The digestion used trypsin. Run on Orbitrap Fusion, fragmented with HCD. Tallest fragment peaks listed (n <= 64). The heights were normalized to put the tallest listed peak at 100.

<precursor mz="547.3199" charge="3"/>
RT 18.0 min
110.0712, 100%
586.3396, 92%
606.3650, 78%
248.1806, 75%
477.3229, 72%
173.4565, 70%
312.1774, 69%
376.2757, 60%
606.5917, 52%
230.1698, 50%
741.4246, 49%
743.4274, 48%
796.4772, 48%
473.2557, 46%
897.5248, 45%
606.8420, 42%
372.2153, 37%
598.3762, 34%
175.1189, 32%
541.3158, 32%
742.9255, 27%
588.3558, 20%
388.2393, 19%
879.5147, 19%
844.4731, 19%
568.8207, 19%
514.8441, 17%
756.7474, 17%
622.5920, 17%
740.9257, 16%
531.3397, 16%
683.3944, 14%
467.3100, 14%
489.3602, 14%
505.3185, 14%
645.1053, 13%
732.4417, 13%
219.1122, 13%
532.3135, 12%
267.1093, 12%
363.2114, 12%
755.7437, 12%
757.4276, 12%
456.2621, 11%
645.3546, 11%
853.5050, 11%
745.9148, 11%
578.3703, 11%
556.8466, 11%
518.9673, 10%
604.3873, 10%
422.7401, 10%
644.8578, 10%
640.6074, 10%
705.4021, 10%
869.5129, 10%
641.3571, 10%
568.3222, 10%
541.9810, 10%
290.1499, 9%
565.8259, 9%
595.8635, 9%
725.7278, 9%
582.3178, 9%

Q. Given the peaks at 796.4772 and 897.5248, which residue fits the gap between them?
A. The distance between the peaks is 101.0476, which fits the residue mass of threonine (T), 101.0477.

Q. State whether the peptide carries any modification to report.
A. Yes, namely a TMT 6/10/11-plex tag on the N-terminus and a TMT 6/10/11-plex tag on K10.

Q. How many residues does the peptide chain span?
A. Its length is 10 residues.

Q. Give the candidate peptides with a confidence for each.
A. (tmt)-NELPLTHETK(tmt)
Conf.: near certain

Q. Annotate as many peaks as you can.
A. H immonium at 110.07, b3 at 586.34, y3 at 606.37, y2 at 477.32, y1 at 376.28, cleaved tag at 230.17, y4 at 743.43, b5 at 796.48, b2 at 473.26, b6 at 897.52, y4++ at 372.22, prec-H2O+++ at 541.32, y3-H2O at 588.36, b6-H2O at 879.51, y5 at 844.47, b4 at 683.39, internal-HE at 267.11, y4-H2O++ at 363.21, y5++ at 422.74, b8++ at 582.32

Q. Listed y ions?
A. y1, y2, y3, y4 and y5.